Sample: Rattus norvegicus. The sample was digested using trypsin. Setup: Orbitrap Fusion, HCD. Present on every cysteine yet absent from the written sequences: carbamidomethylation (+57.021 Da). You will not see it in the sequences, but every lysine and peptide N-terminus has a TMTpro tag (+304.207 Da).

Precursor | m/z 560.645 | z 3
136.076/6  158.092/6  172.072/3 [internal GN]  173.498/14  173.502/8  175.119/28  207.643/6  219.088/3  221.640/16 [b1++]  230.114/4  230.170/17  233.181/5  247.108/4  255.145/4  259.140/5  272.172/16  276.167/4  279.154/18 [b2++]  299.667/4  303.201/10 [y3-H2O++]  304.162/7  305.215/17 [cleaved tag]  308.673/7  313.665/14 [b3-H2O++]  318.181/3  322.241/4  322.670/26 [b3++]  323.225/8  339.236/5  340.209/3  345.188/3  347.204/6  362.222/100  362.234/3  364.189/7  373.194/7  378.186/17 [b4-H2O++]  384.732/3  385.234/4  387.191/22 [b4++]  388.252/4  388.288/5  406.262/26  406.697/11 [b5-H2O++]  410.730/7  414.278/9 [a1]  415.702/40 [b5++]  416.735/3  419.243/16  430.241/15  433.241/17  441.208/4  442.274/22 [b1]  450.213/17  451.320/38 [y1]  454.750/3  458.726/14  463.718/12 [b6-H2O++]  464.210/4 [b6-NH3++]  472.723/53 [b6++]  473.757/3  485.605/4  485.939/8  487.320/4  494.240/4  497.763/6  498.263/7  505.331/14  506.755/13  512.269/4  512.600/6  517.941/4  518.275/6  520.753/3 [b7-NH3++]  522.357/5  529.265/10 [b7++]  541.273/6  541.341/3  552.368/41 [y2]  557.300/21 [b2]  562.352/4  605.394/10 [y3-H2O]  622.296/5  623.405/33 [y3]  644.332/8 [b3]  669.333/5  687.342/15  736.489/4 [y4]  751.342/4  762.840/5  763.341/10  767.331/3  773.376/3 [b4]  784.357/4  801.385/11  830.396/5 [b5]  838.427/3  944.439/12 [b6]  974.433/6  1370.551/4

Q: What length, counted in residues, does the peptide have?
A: Residue count: 10.

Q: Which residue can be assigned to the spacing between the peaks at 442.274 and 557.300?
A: Here the gap is 115.026, a match for aspartate (D) with its residue mass of 115.027.

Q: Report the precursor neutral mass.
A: 1678.913 Da, which is the difference m/z − 1.00728 multiplied by 3.

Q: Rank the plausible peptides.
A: HDSEGNLATK [high, 99%]